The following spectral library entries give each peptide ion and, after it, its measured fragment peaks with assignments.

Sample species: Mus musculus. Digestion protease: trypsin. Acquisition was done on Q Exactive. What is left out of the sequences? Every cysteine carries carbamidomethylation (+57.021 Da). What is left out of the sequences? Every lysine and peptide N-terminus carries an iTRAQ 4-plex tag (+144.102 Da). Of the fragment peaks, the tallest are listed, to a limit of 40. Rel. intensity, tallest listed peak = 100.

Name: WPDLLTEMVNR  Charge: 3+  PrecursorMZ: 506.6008
mz:102.0550 | intensity:11 | id:Imm-E,
mz:110.0710 | intensity:18,
mz:120.0810 | intensity:28,
mz:130.0650 | intensity:23,
mz:136.0760 | intensity:41,
mz:145.1080 | intensity:82 | id:cleaved tag,
mz:149.6210 | intensity:17,
mz:149.6430 | intensity:14,
mz:159.0920 | intensity:75 | id:Imm-W,
mz:175.1190 | intensity:55 | id:y1,
mz:185.0910 | intensity:11 | id:int(PD-28),
mz:203.1030 | intensity:16 | id:int(TE-28),
mz:213.0870 | intensity:26 | id:int(PD),
mz:231.0970 | intensity:19 | id:int(TE),
mz:244.1780 | intensity:14,
mz:248.1540 | intensity:28,
mz:260.1360 | intensity:12 | id:y4(2+),
mz:272.1350 | intensity:20 | id:y2-17,
mz:276.1490 | intensity:54,
mz:289.1610 | intensity:18 | id:y2,
mz:291.2140 | intensity:45,
mz:327.1190 | intensity:11,
mz:331.1890 | intensity:52 | id:b1,
mz:363.1820 | intensity:27,
mz:388.2310 | intensity:39 | id:y3,
mz:406.2240 | intensity:23,
mz:407.2050 | intensity:15,
mz:416.2090 | intensity:20,
mz:434.2180 | intensity:65,
mz:467.2240 | intensity:13,
mz:488.2950 | intensity:13,
mz:489.2590 | intensity:47,
mz:519.2710 | intensity:66 | id:y4,
mz:543.2690 | intensity:100 | id:b3,
mz:577.3090 | intensity:22,
mz:648.3130 | intensity:35 | id:y5,
mz:653.3030 | intensity:22,
mz:654.3050 | intensity:25,
mz:656.3520 | intensity:62 | id:b4,
mz:749.3610 | intensity:48 | id:y6
Match confidence: 0.99